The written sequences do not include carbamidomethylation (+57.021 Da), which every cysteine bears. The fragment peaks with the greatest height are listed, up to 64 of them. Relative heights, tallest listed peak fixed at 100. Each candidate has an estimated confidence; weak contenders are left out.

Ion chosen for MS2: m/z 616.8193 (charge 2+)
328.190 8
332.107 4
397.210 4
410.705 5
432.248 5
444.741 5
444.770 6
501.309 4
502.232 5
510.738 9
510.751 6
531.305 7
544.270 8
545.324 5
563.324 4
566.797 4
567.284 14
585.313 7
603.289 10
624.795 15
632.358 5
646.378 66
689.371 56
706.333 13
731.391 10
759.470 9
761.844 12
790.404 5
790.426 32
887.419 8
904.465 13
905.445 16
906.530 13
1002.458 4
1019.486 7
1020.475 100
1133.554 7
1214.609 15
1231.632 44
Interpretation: VIDN(+0.98)TGTWGIR (0.98)
Modifications: deamidation on N4 | Bond coverage: 7 of 10 | Precursor neutral mass: 1231.624 Da
Peak labels: 1020.475 y9 | 689.371 y6 | 790.426 y7 | 905.445 y8 | 567.284 y10^2 | 510.738 y9^2 | 328.190 b3 | 544.270 b5 | 531.305 y4 | 1133.554 y10 | 502.232 y9-NH3^2 | 632.358 y5 | 1002.458 y9-H2O | 332.107 internal DN(+0.98)T

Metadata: The digest was prepared with trypsin. MS instrument: timsTOF HT.